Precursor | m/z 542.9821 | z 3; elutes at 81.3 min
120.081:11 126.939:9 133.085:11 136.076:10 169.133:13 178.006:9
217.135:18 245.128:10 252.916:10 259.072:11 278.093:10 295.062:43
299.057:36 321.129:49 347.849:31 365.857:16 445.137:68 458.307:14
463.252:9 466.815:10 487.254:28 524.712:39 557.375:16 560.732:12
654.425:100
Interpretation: MIEPFLEIPVGIIR
Estimated confidence: 90%
Theoretical neutral mass: 1625.9215 Da; Mass error: +1.8 ppm; Explained intensity: 33%; Protein: Trafficking protein particle complex subunit 33 (TRS33, Q99394); Measured neutral mass: 1625.924 Da
Explained peaks:
y6+ 654.43
internal IEPF 487.25
a2+ 217.14
y5+ 557.38
y4+ 458.31
Imm-F 120.08
b2+ 245.13

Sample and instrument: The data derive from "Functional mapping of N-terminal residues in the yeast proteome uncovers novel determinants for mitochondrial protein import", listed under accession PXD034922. Sample organism: Saccharomyces cerevisiae. Experimental condition: strain: BY4741; material: cells; genotype: ARD1-protein A tagged; treatment: bait Ard1p (NatA); extract: IgG affinity purification of translating ribosomes (sel-TRAP). Proteolysis: trypsin. The spectra come from Q Exactive, and fragmentation was by HCD.